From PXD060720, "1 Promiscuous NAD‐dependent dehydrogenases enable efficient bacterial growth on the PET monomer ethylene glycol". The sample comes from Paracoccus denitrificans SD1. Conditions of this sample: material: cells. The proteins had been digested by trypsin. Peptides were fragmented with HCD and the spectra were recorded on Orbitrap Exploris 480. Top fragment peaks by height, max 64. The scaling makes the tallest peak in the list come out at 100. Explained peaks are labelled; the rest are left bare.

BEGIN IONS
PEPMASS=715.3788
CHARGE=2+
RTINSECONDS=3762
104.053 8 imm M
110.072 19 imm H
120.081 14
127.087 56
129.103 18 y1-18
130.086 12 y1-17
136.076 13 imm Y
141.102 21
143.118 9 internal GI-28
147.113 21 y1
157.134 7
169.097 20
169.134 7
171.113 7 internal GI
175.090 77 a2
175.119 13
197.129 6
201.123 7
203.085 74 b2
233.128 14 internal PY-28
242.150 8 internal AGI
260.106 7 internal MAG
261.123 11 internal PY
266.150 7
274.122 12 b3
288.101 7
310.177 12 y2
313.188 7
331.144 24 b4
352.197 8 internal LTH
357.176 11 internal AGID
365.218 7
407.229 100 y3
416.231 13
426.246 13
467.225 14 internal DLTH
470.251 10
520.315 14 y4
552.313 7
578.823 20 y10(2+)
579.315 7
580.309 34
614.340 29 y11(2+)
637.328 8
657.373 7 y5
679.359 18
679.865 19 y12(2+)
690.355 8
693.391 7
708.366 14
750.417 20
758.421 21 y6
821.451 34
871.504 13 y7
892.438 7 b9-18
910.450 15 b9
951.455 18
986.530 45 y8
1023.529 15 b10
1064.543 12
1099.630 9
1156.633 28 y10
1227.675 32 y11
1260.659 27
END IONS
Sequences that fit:
#1 AMAGIDLTHIPYK (99%)
Mods: none
Matched intensity: 63%
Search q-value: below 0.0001
Protein: Uncharacterized protein UPF0065 (Pden_4401, A1BAC1)
Residues: 172-184
Taxon: Paracoccus denitrificans
Precursor neutral mass: 1428.743 Da
Probably mixed in: APPVIGSIDMSVSR, charge 2, m/z 714.88; its peaks: 169.097 [b2] | 175.119 [y1] | 266.150 [b3] | 365.218 [b4] | 951.455 [y9] | 1064.543 [y10] | 1260.659 [y12]